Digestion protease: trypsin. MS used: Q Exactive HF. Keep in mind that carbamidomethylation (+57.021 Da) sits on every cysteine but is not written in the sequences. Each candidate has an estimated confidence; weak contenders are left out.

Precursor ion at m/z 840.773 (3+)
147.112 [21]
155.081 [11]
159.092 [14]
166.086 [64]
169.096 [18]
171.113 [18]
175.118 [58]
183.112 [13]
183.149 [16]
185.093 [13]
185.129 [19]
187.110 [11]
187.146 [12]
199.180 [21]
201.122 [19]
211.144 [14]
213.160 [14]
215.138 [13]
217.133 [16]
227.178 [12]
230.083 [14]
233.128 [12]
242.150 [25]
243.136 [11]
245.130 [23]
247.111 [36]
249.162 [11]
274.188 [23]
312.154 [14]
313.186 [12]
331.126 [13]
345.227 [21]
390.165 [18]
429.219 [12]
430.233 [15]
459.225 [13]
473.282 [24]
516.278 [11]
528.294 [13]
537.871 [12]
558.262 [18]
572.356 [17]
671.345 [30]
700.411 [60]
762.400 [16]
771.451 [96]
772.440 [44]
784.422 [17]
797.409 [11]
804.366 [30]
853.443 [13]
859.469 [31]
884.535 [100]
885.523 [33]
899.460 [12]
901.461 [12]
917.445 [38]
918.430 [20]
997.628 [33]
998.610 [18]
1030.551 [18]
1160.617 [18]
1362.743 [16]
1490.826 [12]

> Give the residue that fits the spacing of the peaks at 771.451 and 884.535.
The gap comes to 113.084. The residue that fits is leucine or isoleucine (L/I), residue mass 113.084.

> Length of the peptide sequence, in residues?
Length: 22 residues.

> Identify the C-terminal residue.
The residue is arginine (R).

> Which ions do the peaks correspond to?
175.12 y1 +R
274.19 y2 +V
345.23 y3 +A
473.28 y4 +Q
572.36 y5 +V
700.41 y6 +Q
771.45 y7 +A
884.54 y8 +L
997.63 y9 +I
1362.74 y12 +SDY
247.11 b2 +VM[Oxidation]
528.29 b5 +PAL
804.37 b7 +M[Oxidation]E
917.45 b8 +I
1030.55 b9 +L
183.11 b2-64
169.10 internal PA
171.11 internal AV
185.13 internal AL
199.18 internal IL-28
215.14 internal EI-28
227.18 internal IL
242.15 internal LQ
243.14 internal EI
313.19 internal LAQ
331.13 internal QSD
429.22 internal M[Oxidation]PAL
558.26 internal PALM[Oxidation]E
671.35 internal PALM[Oxidation]EI

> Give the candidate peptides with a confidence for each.
VM[Oxidation]PALM[Oxidation]EILQSDYILAQVQAVR
Estimated probability: 90%

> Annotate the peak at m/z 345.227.
m/z 345.227 is assigned as y3, that is, the last 3 residues (AVR), charge 1+.